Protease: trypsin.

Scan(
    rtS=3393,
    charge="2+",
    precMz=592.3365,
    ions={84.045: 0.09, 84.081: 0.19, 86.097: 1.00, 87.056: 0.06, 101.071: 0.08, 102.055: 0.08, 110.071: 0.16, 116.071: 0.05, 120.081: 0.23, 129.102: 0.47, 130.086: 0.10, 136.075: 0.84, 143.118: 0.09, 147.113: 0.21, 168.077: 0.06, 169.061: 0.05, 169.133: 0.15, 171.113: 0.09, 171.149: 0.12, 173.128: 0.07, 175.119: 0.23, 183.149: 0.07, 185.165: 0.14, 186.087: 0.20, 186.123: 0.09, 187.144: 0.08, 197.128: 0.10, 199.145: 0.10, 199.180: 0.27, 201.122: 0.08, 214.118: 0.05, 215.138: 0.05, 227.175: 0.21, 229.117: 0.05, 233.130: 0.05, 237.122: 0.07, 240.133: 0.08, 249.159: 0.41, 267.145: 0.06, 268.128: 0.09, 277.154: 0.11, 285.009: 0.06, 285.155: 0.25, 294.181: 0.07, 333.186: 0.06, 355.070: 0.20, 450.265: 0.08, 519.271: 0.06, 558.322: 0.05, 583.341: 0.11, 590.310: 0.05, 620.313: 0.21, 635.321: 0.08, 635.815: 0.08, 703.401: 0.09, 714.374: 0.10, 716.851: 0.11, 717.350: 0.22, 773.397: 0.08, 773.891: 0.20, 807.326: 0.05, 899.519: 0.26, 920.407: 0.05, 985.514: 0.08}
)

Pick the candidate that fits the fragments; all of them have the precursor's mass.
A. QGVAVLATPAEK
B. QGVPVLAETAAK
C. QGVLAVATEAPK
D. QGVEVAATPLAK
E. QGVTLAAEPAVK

It's B: QGVPVLAETAAK. The b and y ion matches total 5 for A, 8 for B, 5 for C, 5 for D and 5 for E.

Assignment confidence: high
Ions assigned:
* 86.097 = L/I immonium
* 129.102 = y1-18
* 899.519 = y9
* 285.155 = b3
* 147.113 = y1
* 186.087 = b2
* 84.081 = K-17 immonium
* 583.341 = precursor-18^2+
* 130.086 = y1-17
* 268.128 = b3-17
* 703.401 = y7
* 84.045 = E-18 immonium
* 102.055 = E immonium
* 201.122 = y2-17
* 101.071 = a1
* 450.265 = y9^2+
* 519.271 = y5
* 267.145 = b3-18
* 168.077 = b2-18
* 169.061 = b2-17
* 590.310 = y6